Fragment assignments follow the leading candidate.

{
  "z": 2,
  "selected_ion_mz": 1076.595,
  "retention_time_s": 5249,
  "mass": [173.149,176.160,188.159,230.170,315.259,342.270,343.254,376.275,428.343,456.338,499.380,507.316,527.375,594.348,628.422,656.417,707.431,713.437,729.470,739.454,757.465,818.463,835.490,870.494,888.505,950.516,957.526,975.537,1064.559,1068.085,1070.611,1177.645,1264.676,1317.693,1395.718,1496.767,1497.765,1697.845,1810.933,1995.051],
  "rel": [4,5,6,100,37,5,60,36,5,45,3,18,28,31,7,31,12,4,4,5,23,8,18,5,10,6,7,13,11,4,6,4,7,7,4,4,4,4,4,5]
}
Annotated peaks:
ion	m/z
y1	376.275
y2	507.316
y3	594.348
y4	707.431
y5	835.490
y6	950.516
y7	1064.559
y8	1177.645
y9	1264.676
y10	1395.718
y11	1496.767
b1	343.254
b2	456.338
b3	527.375
b4	656.417
b5	757.465
b6	888.505
b7	975.537
b10	1317.693
y5-NH3	818.463
b5-H2O	739.454
b6-H2O	870.494
b7-H2O	957.526
b8-H2O	1070.611
a1	315.259
a2	428.343
a3	499.380
a4	628.422
a5	729.470
prec-NH3 2+	1068.085
cleaved tag	230.170
y11 iso1	1497.765
Best hit: [TMT6plex]-ILAETMSINDQLSMK[TMT6plex]
Match probability: 0.99
Modifications: a TMT 6/10/11-plex tag on the N-terminus and a TMT 6/10/11-plex tag on K15
Share of listed intensity explained: 94%
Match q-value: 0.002
Protein match: Paramyosin (A0A286QYA2)
Position in protein: 783-797
Precursor neutral mass: 2151.175 Da
Stretches of unproven order: none

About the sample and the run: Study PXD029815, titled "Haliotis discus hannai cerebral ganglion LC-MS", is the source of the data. Sample: Haliotis discus hannai. Digestion protease: trypsin. Fragmentation: HCD; instrument: LTQ FT.